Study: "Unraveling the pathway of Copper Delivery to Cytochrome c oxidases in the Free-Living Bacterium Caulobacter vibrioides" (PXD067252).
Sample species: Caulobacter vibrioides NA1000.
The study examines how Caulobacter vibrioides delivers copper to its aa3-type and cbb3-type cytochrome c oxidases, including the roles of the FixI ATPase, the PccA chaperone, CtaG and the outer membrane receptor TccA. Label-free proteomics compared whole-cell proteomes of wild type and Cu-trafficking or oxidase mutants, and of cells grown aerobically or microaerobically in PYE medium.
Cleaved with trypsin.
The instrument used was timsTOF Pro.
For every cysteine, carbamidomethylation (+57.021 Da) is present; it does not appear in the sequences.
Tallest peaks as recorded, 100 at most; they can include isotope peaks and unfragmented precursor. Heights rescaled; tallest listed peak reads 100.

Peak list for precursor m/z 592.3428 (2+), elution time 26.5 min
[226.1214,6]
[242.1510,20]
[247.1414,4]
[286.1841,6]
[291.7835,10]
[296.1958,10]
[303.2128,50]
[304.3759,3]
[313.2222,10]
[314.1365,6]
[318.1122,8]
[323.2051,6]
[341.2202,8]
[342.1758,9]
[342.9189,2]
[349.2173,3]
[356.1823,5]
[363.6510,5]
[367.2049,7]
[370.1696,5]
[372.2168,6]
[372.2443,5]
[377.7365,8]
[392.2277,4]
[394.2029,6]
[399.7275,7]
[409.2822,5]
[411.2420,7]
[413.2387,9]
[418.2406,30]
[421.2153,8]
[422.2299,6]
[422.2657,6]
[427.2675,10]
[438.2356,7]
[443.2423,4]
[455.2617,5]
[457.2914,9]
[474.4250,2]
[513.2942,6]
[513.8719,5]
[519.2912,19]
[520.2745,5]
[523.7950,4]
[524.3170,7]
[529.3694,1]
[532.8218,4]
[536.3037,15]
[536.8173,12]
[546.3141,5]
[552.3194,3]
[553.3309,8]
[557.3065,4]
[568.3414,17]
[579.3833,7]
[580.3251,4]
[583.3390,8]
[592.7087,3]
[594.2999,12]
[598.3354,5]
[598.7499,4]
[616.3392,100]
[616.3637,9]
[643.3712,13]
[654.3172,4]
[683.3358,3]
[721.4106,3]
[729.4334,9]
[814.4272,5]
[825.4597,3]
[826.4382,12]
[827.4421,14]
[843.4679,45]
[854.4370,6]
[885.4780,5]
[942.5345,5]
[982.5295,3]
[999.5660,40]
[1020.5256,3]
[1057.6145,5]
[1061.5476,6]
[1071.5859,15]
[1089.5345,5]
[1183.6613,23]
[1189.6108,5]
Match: IAGVNIPTN(+0.98)KR (prob. 0.98)
Calculated mass: 1182.6721 Da
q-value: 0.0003
Protein: Small ribosomal subunit protein uS13 (rpsM, B8H4F6)
Residues: 4-14
Peak labels:
242.1510 b3
286.1841 y2-NH3
303.2128 y2
313.2222 a4
314.1365 int PTN(+0.98)
323.2051 b4-H2O
341.2202 b4
342.1758 int AGVN
413.2387 y7-H2O 2+
418.2406 y3
422.2299 y7 2+
427.2675 a5
438.2356 b5-NH3
455.2617 b5
519.2912 y4
568.3414 b6
583.3390 p-H2O 2+
598.3354 y5-H2O
616.3392 y5
729.4334 y6
825.4597 y7-H2O
826.4382 y7-NH3
843.4679 y7
942.5345 y8
982.5295 y9-NH3
999.5660 y9